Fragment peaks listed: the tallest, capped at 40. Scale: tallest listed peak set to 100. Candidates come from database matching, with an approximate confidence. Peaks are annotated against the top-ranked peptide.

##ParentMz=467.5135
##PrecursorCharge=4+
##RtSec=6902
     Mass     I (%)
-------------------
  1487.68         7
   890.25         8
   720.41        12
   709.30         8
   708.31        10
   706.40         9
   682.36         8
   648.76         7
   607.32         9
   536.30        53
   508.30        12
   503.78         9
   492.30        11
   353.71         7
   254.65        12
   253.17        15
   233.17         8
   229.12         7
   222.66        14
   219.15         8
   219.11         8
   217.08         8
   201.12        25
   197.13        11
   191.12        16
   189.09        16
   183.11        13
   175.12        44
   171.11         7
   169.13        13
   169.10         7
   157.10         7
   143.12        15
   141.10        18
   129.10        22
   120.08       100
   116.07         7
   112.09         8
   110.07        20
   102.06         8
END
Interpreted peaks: 175.12: y1 | 222.66: y3²⁺ | 536.30: b4 | 706.40: b6 | 353.71: b6²⁺ | 253.17: b2-NH3 | 191.12: b3-H2O²⁺ | 503.78: b9-NH3²⁺ | 508.30: a4 | 129.10: internal GV-CO | 143.12: internal IG-CO | 157.10: internal GV | 171.11: internal IG | 201.12: internal VE-CO | 219.11: internal FA | 229.12: internal VE | 102.06: immonium E | 110.07: immonium H | 112.09: immonium R-NH3 | 120.08: immonium F
Sequence: IREHIGVFAVEGDLRR
ID confidence: 0.90
PTMs: none | Precursor mass error: +1.3 ppm | Share of listed intensity explained: 67% | Bond coverage: 4 of 15 | Protein's organism: Bordetella bronchiseptica | Precursor neutral mass: 1866.025 Da | Order not shown by the fragments: I1-H4, I5-G6, V7-D13, L14-R15

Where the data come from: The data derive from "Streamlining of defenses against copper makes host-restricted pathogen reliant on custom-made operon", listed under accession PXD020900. The analysed material came from Bordetella bronchiseptica. Experimental condition: material: cells; medium: Stainer-Scholte medium. Proteolysis was carried out with trypsin. Spectra were acquired on Q Exactive.